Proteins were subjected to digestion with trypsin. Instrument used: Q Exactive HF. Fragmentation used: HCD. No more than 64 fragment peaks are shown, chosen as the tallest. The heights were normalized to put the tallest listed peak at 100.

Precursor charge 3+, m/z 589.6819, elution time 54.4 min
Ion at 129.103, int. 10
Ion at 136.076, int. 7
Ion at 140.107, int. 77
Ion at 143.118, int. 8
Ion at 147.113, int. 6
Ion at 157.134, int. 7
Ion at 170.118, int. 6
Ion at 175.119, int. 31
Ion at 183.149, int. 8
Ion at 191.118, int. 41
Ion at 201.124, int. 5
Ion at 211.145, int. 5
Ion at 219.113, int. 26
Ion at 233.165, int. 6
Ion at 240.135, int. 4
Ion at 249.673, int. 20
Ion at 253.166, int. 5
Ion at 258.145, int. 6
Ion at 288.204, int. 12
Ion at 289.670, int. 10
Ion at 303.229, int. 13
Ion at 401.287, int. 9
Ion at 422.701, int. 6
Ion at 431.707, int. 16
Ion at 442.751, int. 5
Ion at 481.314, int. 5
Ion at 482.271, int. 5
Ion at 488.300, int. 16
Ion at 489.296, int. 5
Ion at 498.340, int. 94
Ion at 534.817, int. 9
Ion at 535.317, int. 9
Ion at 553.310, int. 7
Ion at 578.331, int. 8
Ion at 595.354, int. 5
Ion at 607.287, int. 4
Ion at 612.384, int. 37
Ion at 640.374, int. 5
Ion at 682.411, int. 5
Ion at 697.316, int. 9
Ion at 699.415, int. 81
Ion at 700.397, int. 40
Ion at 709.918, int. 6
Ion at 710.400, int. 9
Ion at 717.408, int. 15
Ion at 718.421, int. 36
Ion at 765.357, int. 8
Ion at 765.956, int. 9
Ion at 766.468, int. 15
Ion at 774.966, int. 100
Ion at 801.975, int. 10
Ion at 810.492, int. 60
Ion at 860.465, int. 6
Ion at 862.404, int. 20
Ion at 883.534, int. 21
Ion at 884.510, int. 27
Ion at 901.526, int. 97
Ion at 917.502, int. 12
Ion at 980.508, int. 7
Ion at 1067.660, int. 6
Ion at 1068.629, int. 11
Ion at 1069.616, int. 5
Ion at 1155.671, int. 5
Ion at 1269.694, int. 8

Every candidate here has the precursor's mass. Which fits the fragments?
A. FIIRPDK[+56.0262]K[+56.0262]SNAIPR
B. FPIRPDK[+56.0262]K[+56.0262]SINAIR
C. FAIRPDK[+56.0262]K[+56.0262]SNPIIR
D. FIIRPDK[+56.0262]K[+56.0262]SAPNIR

C, peptide FAIRPDK[+56.0262]K[+56.0262]SNPIIR. Matching b and y ions: 2 for A, 3 for B, 21 for C and 3 for D.

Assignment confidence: good, 90%
Peak assignments: {"y1": 175.119, "PI-CO internal": 183.149, "a2": 191.118, "PI internal": 211.145, "b2": 219.113, "y4++": 249.673, "y2": 288.204, "y3": 401.287, "b7++": 442.751, "y4-NH3": 481.314, "IRPD internal": 482.271, "b4": 488.300, "y4": 498.340, "b8++": 534.817, "b8++ isotope": 535.317, "RPDK[+56.0262] internal": 553.310, "b9++": 578.331, "y5-NH3": 595.354, "y5": 612.384, "y10++": 640.374, "y6": 699.415, "y11-NH3++": 709.918, "y11++": 718.421, "y12-H2O++": 765.956, "y12++": 774.966, "y13-NH3++": 801.975, "y13++": 810.492, "y7": 883.534, "b7": 884.510, "y8": 1067.660, "b8": 1068.629, "b10": 1269.694}